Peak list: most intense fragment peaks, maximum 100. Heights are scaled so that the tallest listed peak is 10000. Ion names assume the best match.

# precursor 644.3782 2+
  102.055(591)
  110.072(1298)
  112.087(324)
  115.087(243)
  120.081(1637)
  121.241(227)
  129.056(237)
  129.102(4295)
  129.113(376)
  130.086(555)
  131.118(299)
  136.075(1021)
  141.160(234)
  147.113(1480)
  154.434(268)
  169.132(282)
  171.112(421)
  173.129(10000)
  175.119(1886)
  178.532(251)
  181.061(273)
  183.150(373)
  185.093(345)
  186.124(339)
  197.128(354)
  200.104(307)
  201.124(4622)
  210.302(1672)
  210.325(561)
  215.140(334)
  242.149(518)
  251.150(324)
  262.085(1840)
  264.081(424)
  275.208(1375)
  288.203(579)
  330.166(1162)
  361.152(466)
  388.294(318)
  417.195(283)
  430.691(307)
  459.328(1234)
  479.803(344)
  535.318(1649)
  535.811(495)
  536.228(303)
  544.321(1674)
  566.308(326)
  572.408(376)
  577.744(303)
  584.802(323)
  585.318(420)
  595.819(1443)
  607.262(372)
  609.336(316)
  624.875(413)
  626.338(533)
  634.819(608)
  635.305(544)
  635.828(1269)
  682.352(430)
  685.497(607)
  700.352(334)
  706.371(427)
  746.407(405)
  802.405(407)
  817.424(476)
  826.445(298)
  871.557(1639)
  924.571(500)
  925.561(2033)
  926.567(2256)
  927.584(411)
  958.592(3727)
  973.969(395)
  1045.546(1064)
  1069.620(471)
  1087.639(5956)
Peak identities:
a2: 173.129
y10: 1087.639
b2: 201.124
y1-H2O: 129.102
y9: 958.592
y10^2: 544.321
y10-H2O^2: 535.318
y8: 871.557
y1: 147.113
y2: 275.208
y4: 459.328
b3: 330.166
y6: 685.497
imm E: 102.055
y1-NH3: 130.086
y10-NH3^2: 535.811
y10-H2O: 1069.620
y5: 572.408
y9^2: 479.803
y3: 388.294
b4: 417.195
Call: SIESGELIAIKK
Estimated confidence: near certain
PTMs: none
Chemical formula: C57H102N14O19
Calculated monoisotopic mass: 1286.7446 Da
Matched intensity: 55%
Taxon: Homo sapiens
Measured neutral mass: 1286.742 Da
Stretches of unproven order: S1-I2, G5-E6

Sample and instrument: The sample was prepared from Homo sapiens. Conditions of this sample: material: cultured breast cancer cells. The digestion used trypsin. Fragmentation was carried out by HCD.